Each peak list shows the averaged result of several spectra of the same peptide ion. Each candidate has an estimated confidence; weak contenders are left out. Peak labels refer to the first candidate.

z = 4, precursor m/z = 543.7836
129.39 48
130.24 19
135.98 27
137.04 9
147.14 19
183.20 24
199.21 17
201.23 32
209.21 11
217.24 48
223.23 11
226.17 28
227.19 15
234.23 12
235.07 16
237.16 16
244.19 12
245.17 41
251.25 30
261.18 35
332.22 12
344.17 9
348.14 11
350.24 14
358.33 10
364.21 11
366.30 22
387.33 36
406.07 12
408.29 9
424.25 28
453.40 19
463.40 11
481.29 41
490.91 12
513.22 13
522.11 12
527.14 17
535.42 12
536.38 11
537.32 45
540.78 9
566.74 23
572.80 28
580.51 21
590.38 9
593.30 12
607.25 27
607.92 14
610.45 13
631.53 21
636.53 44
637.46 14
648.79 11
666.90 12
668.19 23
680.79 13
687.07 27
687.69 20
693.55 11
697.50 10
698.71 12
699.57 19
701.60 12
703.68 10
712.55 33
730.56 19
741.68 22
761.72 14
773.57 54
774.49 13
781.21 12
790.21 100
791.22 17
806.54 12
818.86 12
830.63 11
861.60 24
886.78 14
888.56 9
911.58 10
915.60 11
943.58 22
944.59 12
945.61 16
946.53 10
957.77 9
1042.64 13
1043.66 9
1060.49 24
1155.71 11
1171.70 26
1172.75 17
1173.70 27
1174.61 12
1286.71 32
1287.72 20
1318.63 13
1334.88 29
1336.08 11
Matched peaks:
y_1 +K: 147.14
y_2 +N: 261.18
y_3 +Y: 424.25
y_4 +L: 537.32
y_5 +V: 636.53
y_6 +H: 773.57
y_6++: 387.33
y_7 +L: 886.78
y_10 +GDL: 1171.70
y_11 +Y: 1334.88
y_11++: 668.19
y_12++ +F: 741.68
y_13++ +P: 790.21
b_3 +LDD: 344.17
b_10: 1173.70
b_11 +L: 1286.71
y_2-NH3: 244.19
a_2: 201.23
Y immonium: 135.98
y_5 isotope: 637.46
y_6 isotope: 774.49
y_10 isotope: 1172.75
b_10 isotope: 1174.61
b_11 isotope: 1287.72
y_11 isotope: 1336.08
Peptide: LDDIHPFYGDLLHVLYNK
Posterior probability: 99%
Formula: C103H150N24O28
Theoretical neutral mass: 2171.1051 Da
Matched intensity: 36%
Bonds covered: 13 of 17
Order taken from the database: L1-D3, I4-H5, G9-D10

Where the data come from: The sample analysed here came from Zea mays. Spectra were acquired by HCD fragmentation. Expect fragment mass errors of up to 0.5 m/z.